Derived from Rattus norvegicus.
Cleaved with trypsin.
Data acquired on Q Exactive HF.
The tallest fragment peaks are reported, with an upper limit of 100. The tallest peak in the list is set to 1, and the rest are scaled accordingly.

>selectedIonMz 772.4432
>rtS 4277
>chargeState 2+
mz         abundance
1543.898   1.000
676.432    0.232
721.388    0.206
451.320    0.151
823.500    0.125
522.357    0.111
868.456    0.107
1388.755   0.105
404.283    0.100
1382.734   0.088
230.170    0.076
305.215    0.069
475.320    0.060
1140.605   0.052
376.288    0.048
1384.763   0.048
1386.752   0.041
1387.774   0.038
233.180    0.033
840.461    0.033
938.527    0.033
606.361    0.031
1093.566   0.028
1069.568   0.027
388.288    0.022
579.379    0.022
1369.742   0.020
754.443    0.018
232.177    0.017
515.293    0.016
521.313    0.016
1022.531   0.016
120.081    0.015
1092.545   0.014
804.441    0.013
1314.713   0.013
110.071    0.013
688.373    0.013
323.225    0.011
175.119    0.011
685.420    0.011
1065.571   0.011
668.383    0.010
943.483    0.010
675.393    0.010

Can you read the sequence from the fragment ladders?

Precursor neutral mass is 1542.872 Da (m/z 772.4432, charge state 2+).

Beginning at water plus a proton (19.018), read the y ions from the C-terminus:
y1 451.320: +432.302 = K(+304.21)
y2 522.357: +71.037 = A
y3 579.379: +57.022 = G
y4 676.432: +97.053 = P
y5 823.500: +147.068 = F
y6 938.527: +115.027 = D
y7 1069.568: +131.041 = M
y8 1140.605: +71.037 = A
Intact peptide (MH+) less the final y ion: 403.27 = V with the terminal +304.21

The b-ion series, read from the N-terminus, with a start of 1.007 (one proton):
b1 404.283: +403.276 = V with the terminal +304.21
b2 475.320: +71.037 = A
b3 606.361: +131.041 = M
b4 721.388: +115.027 = D
b5 868.456: +147.068 = F
b7 1022.531: +154.075 = possibly G + P
b8 1093.566: +71.035 = A
Interval from the last b ion to the full peptide (MH+ less H2O): 432.30 = K(+304.21)

So the match is [+304.2071]-VAMDFPGAK[+304.2071], and its mass works out to 1542.873 Da.

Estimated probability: 99%
Marked peaks: 451.320: y1, 522.357: y2, 579.379: y3, 676.432: y4, 823.500: y5, 938.527: y6, 1069.568: y7, 1140.605: y8, 404.283: b1, 475.320: b2, 606.361: b3, 721.388: b4, 868.456: b5, 1022.531: b7, 1093.566: b8, 376.288: a1, 840.461: a5, 1065.571: a8, 120.081: imm(F), 305.215: tag ion